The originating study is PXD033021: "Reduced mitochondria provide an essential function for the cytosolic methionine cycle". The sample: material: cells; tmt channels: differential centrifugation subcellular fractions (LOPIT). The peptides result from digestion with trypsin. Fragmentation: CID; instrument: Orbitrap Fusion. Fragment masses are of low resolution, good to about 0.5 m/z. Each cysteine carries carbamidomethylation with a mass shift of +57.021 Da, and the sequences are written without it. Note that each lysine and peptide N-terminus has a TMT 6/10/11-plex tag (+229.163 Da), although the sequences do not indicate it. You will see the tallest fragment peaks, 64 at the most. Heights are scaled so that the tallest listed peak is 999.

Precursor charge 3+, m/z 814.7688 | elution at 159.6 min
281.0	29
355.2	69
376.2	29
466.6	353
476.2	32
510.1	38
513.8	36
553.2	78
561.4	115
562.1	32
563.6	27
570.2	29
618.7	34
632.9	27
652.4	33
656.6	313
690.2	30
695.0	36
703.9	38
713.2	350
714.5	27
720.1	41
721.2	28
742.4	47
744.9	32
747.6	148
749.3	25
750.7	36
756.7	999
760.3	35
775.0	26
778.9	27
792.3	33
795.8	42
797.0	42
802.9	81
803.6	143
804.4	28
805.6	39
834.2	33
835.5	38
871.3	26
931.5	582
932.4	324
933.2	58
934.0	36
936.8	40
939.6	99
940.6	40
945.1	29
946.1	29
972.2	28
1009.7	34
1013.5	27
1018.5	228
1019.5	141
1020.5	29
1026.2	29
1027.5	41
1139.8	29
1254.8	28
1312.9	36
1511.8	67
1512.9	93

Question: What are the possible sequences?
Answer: VFSQTFSLDGLSPPLASSFGR, very high, 99%

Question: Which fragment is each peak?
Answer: 466.6 y9²⁺ or y4, 476.2 b2, 553.2 y5, 561.4 b8-H2O²⁺, 652.4 y13²⁺, 656.6 b10²⁺, 713.2 b11²⁺, 747.6 b12-H2O²⁺, 756.7 b12²⁺, 931.5 y9, 932.4 y9 M+1, 939.6 b6, 1018.5 y10, 1019.5 y10 M+1, 1139.8 b8, 1254.8 b9, 1511.8 b12